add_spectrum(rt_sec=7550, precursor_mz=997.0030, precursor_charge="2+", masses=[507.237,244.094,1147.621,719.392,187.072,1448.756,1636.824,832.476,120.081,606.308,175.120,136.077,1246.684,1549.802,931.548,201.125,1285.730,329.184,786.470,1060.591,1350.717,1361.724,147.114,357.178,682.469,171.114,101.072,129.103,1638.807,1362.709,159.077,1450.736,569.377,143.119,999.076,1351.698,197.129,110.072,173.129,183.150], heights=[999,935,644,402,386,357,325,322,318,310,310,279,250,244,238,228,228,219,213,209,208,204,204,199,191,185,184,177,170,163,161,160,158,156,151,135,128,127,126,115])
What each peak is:
m/z 175.120: y1
m/z 507.237: y5
m/z 606.308: y6
m/z 719.392: y7
m/z 832.476: y8
m/z 931.548: y9
m/z 1060.591: y10
m/z 1147.621: y11
m/z 1246.684: y12
m/z 1361.724: y13
m/z 1448.756: y14
m/z 1549.802: y15
m/z 1636.824: y16
m/z 187.072: b2
m/z 244.094: b3
m/z 357.178: b4
m/z 159.077: a2
m/z 329.184: a4
m/z 143.119: int. GL-28
m/z 171.114: int. GL
m/z 173.129: int. LS-28
m/z 201.125: int. LS
Peptide call: DAGLSTSDVSEVILVGGMSR (secure)
PTMs: none
Molecular formula: C82H141N23O32S
Precursor mass error: +4.1 ppm
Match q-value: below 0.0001
Protein: Heat shock protein SSC1, mitochondrial (SSC1, P83784)
Location: 350-369
Precursor neutral mass: 1991.991 Da

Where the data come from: The sample is from Candida albicans. Recorded for this sample: material: isolated mitochondria; extract: FASP trypsin digest. Peptides were produced with trypsin as the protease. Instrument used: LTQ Orbitrap Elite. Fragmentation used: HCD.